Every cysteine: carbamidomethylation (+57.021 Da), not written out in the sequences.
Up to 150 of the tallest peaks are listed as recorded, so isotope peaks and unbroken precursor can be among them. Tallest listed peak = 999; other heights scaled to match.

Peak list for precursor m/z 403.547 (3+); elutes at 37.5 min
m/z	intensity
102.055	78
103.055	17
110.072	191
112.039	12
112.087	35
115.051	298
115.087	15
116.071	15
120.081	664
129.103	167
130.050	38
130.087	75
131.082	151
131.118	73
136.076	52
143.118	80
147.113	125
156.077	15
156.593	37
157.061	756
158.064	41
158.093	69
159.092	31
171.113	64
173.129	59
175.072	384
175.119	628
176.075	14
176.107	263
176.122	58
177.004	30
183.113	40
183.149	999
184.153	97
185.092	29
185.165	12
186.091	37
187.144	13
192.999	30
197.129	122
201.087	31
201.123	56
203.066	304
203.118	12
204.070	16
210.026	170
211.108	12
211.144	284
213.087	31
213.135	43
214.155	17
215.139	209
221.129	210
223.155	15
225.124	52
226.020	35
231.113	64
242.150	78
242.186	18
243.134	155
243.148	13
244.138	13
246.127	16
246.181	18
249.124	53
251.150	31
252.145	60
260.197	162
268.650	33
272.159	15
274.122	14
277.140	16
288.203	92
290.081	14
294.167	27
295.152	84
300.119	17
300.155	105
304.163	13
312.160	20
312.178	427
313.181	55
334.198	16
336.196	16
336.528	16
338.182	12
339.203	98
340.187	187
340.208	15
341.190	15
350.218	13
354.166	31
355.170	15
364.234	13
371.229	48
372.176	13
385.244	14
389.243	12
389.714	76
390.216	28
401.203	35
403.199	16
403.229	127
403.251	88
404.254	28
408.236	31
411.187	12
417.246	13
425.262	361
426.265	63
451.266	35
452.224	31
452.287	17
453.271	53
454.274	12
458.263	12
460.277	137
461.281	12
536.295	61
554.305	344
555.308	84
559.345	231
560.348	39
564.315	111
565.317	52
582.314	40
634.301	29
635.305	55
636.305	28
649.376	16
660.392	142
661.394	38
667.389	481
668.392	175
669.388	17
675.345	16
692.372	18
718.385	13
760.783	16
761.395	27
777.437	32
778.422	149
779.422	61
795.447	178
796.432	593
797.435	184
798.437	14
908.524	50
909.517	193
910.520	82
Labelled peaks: 175.119 -> y1, 312.178 -> y2, 156.593 -> y2++, 425.262 -> y3, 213.135 -> y3++, 554.305 -> y4, 667.389 -> y5, 334.198 -> y5++, 796.432 -> y6, 909.517 -> y7, 336.196 -> y8+++, 203.066 -> b2, 300.119 -> b3, 158.093 -> y1-NH3, 294.167 -> y2-H2O, 295.152 -> y2-NH3, 408.236 -> y3-NH3, 536.295 -> y4-H2O, 268.650 -> y4-H2O++, 649.376 -> y5-H2O, 778.422 -> y6-H2O, 389.714 -> y6-H2O++, 175.072 -> a2, 340.187 -> internal PIQ(+0.98), 354.166 -> internal Q(+0.98)LE-H2O, 372.176 -> internal Q(+0.98)LE, 453.271 -> internal PIQ(+0.98)L, 582.314 -> internal PIQ(+0.98)LE, 102.055 -> imm(E), 110.072 -> imm(H), 112.087 -> imm(R-NH3), 176.075 -> a2 iso1, 176.122 -> y1 iso1, 204.070 -> b2 iso1, 313.181 -> y2 iso1, 336.528 -> y8+++ iso1, 341.190 -> internal PIQ(+0.98) iso1, 355.170 -> internal Q(+0.98)LE-H2O iso1, 390.216 -> y6-H2O++ iso1, 426.265 -> y3 iso1, 454.274 -> internal PIQ(+0.98)L iso1, 555.308 -> y4 iso1, 668.392 -> y5 iso1, 779.422 -> y6-H2O iso1, 797.435 -> y6 iso1, 798.437 -> y6 iso2, 910.520 -> y7 iso1
Assignment: SDPIQ(+0.98)LEIHR
Probability correct: 85%
Not ruled out: anything else - 15%
Elemental formula: C52H85N15O18
Calculated monoisotopic mass: 1207.6197 Da
Matched intensity: 41%
Bonds covered: 8 of 9
Neutral mass: 1207.619 Da

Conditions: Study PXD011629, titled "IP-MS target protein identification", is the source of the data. Monoclonal antibodies were used to immunoprecipitate their target proteins from cell culture extracts, maize or zebrafish tissue lysates. The specific bands, identified by comparison with a negative antibody control on SDS-PAGE and Western blot, were excised and analysed by LC-MS/MS to identify the antigen. Protease used: trypsin. Peptide fragmentation: HCD.